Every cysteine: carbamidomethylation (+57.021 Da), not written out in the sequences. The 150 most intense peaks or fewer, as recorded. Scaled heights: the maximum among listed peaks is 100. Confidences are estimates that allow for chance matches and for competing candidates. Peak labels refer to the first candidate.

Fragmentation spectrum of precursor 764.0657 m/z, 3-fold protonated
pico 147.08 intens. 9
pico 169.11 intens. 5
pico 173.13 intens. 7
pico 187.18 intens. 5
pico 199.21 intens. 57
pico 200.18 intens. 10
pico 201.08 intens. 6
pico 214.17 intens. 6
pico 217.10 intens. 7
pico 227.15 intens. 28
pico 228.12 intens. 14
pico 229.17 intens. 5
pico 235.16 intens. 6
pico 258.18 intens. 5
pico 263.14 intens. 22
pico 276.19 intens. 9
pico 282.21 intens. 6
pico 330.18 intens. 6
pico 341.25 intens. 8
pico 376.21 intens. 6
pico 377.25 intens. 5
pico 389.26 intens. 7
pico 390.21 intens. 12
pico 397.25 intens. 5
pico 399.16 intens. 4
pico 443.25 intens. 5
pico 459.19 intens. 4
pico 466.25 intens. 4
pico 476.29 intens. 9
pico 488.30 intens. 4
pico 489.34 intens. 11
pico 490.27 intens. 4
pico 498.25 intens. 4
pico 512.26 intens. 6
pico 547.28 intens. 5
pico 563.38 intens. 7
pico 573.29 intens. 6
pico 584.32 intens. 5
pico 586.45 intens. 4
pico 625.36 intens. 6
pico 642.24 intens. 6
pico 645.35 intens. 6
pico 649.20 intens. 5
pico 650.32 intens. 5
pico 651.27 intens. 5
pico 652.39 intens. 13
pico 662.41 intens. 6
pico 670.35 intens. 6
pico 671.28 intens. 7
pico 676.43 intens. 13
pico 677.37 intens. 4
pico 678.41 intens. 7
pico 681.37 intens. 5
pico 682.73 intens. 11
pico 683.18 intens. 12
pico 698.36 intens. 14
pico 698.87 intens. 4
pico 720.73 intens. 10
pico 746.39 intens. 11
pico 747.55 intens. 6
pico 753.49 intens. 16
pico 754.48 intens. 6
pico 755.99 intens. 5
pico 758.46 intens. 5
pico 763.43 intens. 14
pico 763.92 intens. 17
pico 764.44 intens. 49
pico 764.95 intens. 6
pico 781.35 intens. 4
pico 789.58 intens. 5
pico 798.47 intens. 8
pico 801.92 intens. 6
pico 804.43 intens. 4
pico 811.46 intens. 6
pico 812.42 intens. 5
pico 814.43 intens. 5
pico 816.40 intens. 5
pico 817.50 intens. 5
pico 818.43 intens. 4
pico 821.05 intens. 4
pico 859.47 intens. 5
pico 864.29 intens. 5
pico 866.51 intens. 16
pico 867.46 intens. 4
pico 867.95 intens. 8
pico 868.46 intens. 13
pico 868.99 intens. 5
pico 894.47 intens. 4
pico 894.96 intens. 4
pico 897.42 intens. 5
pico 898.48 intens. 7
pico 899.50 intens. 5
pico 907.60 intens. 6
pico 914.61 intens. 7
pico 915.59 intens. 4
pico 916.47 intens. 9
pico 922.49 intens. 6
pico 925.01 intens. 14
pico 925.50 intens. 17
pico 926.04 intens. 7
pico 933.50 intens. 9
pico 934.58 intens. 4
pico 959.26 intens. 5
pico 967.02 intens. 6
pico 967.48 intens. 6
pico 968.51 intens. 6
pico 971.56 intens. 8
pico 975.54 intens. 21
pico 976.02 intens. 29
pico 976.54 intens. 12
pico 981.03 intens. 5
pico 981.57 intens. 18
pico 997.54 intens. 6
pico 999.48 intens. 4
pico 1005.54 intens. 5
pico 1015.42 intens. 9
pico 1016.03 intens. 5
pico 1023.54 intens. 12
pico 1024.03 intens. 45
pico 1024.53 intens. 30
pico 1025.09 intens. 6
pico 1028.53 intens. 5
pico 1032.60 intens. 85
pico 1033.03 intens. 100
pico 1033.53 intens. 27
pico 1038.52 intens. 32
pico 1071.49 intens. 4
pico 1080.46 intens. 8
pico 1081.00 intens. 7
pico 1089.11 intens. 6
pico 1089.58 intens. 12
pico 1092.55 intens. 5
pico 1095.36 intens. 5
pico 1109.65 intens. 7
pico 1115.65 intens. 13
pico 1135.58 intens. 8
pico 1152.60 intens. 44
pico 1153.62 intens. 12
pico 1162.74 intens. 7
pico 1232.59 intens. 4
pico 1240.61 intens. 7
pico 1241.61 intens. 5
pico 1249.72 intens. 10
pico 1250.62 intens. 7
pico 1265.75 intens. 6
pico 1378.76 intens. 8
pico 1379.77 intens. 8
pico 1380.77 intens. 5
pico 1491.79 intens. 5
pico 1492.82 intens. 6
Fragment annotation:
* 147.08 = y1
* 276.19 = y2
* 389.26 = y3
* 476.29 = y4
* 563.38 = y5
* 676.43 = y6
* 804.43 = y7
* 933.50 = y8
* 1162.74 = y10
* 1249.72 = y11
* 1378.76 = y12
* 1491.79 = y13
* 746.39 = y13 2+
* 867.95 = y15 2+
* 925.01 = y16 2+
* 975.54 = y17 2+
* 1032.60 = y18 2+
* 227.15 = b2
* 341.25 = b3
* 670.35 = b6
* 652.39 = b6-H2O
* 1024.53 = b9-NH3
* 199.21 = a2
* 1023.54 = b9-H2O or y18-H2O 2+
* 677.37 = y6 13C
* 934.58 = y8 13C
* 1250.62 = y11 13C
* 1379.77 = y12 13C
* 1492.82 = y13 13C
Possible peptides:
* IINTNNELESTKEQLSSLEK: almost certain, 99%
Mods: none | Explained intensity: 27% | From protein: Exonuclease SbcC (Nmar_0714, A9A4C1) | Order not shown by the fragments: T11-K12

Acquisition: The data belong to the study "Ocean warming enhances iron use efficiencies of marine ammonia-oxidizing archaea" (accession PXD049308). The biological source of the sample is Nitrosopumilus maritimus SCM1. Experimental condition: strain: SCM1; material: whole cells; medium: trace metal clean medium with 1 mM ammonia. The enzyme used for digestion was trypsin. MS instrument: Orbitrap Fusion. Fragments were measured at unit resolution, so match them within 0.5 m/z.